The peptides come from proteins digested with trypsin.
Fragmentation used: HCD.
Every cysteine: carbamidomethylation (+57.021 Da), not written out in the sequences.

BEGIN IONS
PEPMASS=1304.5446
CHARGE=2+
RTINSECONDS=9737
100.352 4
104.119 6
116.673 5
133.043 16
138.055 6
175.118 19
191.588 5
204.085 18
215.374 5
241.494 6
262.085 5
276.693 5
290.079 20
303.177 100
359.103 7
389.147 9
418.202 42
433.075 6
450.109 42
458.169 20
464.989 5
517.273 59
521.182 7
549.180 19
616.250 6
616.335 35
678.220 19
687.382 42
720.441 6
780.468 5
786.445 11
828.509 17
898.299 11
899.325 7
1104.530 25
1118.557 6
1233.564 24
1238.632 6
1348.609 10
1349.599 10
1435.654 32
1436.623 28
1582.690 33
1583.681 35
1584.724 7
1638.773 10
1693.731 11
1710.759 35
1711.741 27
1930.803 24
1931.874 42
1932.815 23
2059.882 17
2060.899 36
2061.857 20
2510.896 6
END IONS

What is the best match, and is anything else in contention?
{"CECVEGYQFSDEGTCVAVVDQR": "firm"}

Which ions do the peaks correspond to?
303.177 = y2, 517.273 = y4, 418.202 = y3, 450.109 = b3, 687.382 = y6, 2060.899 = y18 isotope, 1710.759 = y15, 616.335 = y5, 1583.681 = y14 isotope, 1582.690 = y14, 1435.654 = y13, 1104.530 = y10, 1233.564 = y11, 290.079 = b2, 678.220 = b5, 549.180 = b4, 175.118 = y1, 2059.882 = y18, 133.043 = a1, 898.299 = b7, 1693.731 = y15-NH3, 786.445 = y7, 1348.609 = y12, 389.147 = internal ECV, 521.182 = a4, 262.085 = a2